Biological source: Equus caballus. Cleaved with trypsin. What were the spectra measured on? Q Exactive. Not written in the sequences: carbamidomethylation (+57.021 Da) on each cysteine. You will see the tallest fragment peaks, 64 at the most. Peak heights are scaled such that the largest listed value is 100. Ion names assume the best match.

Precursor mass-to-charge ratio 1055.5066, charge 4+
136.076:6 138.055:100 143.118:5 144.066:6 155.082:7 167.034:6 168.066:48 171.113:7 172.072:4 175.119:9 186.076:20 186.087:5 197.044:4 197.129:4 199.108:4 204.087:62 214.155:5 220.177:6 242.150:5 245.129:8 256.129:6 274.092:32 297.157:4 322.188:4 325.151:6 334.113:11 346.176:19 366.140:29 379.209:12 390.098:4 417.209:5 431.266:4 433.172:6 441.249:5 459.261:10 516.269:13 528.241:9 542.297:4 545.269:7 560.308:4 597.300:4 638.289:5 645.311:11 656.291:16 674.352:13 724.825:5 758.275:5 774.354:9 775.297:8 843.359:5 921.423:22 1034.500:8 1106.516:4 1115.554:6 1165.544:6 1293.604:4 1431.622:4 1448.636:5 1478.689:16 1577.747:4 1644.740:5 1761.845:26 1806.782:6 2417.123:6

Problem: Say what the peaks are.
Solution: y1 +R = 175.119, y2 +F = 322.188, y3 +G = 379.209, y4 +H = 516.269, y5 +E = 645.311, y6 +E = 774.354, y7 +F = 921.423, y8 +I = 1034.500, y9 +M = 1165.544, y10 +Q = 1293.604, y12 +GQ = 1478.689, y13 +V = 1577.747, y15 +PS = 1761.845, y22 = 2417.123, b2 +TP = 199.108, b3 +F = 346.176, b4 +I = 459.261, b5 +T = 560.308, b6 +N = 674.352, b10 = 1106.516, b14 = 1448.636, b4-H2O = 441.249, b5-H2O = 542.297, b14-NH3 = 1431.622, a2 = 171.113, a4 = 431.266, internal PGT = 256.129, internal PGYD = 433.172, internal PGTSGQ = 528.241, internal PSVGQQ = 597.300, Imm-Y = 136.076

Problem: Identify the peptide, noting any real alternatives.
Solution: TPFITNPGYDNGNGIQLPGTSGQQPSVGQQMIFEEHGFR, 99%

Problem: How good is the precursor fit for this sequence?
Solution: The expected m/z is 1055.5039, making the error +2.6 ppm.

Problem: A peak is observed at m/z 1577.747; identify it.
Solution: The peak at m/z 1577.747 is assigned to y13, which represents the last 13 residues (VGQQMIFEEHGFR), charge 1+.